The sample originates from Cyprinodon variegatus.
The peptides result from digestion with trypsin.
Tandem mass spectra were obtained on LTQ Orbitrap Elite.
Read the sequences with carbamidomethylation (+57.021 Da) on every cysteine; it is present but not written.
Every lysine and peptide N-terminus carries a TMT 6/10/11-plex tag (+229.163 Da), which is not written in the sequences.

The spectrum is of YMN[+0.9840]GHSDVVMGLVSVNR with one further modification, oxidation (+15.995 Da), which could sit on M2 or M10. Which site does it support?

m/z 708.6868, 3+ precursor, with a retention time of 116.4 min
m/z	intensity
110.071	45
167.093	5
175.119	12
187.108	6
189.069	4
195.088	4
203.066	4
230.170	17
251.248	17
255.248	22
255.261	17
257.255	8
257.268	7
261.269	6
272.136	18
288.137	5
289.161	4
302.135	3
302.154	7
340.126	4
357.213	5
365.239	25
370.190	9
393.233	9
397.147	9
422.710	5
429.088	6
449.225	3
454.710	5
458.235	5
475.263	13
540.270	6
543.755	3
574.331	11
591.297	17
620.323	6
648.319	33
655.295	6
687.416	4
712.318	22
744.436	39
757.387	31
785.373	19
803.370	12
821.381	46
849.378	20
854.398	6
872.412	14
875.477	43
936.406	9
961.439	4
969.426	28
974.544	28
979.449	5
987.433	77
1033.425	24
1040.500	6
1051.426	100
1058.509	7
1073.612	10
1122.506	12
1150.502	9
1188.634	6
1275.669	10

YM[+15.9949]N[+0.9840]GHSDVVMGLVSVNR, modified at M2. Putting the modification on M2 matches y(8) at 875.477, y(9) at 974.544 and b(7) at 1051.426; putting it on M10 does not.

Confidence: almost certain, 99%
Fragment assignments:
- b(7), 1051.426
- b(7)-CH4SO, 987.433
- a(5), 821.381
- imm. H, 110.071
- y(8), 875.477
- y(7), 744.436
- b(4)-CH4SO, 648.319
- y(9), 974.544
- a(1), 365.239
- b(7)-H2O, 1033.425
- b(4), 712.318
- b(5), 849.378
- b(5)-CH4SO, 785.373
- y(2)-NH3, 272.136
- whole tag, 230.170
- b(3)-CH4SO, 591.297
- b(6)-CH4SO, 872.412
- y(4), 475.263
- y(1), 175.119
- a(8), 1122.506
- y(5), 574.331
- y(10), 1073.612
- y(12), 1275.669
- b(8), 1150.502
- b(6), 936.406
- b(1), 393.233
- internal N[+0.9840]GHS, 397.147
- internal MGL, 302.154
- b(3), 655.295
- b(2), 540.270
- y(11), 1188.634
- internal VS, 187.108
- internal VMG, 288.137
- y(4)-NH3, 458.235
- internal GLVS, 357.213
- internal GH-CO, 167.093
- internal HSD, 340.126
- internal MG, 189.069
- internal SD, 203.066
- y(6), 687.416
- y(2), 289.161
- internal GH, 195.088
- internal SDV, 302.135